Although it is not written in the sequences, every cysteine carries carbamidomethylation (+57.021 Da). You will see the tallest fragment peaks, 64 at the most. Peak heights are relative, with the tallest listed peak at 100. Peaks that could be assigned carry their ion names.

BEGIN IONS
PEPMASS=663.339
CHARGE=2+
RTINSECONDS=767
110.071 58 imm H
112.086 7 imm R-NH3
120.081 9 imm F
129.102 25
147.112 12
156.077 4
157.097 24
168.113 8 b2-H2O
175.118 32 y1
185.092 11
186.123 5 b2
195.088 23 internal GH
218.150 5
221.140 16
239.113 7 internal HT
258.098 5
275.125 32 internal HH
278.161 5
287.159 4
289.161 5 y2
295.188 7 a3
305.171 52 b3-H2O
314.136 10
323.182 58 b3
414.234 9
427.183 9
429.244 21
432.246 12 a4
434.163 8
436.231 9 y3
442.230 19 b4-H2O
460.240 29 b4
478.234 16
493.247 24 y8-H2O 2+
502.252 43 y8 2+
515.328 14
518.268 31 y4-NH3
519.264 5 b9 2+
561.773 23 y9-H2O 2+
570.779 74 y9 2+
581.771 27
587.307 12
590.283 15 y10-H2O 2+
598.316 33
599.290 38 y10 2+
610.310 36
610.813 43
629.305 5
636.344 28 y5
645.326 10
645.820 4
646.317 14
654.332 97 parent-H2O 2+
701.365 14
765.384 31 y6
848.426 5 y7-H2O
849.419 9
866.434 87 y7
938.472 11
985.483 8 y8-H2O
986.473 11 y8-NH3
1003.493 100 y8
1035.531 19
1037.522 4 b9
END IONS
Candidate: KGHHTETVFNR (prob. 99%)
PTMs: none
Chemical formula: C57H88N20O17
Monoisotopic mass: 1324.6636 Da
Intensity explained: 70%
Bonds covered: 9 of 10
Source protein: Chromodomain-helicase-DNA-binding protein 8 (CHD8, Q9HCK8)
Position in protein: 2394-2404
Precursor neutral mass: 1324.663 Da
Order not shown by the fragments: T7-V8

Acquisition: The sample was sourced from Homo sapiens. Experimental condition: strain: K562; treatment: none (nuclear proteome); extract: nuclear extract, FASP digest; method: label-free, SAX fractionation; fraction: SAX pH 11. Proteins were proteolysed with trypsin. Fragmentation was carried out by HCD.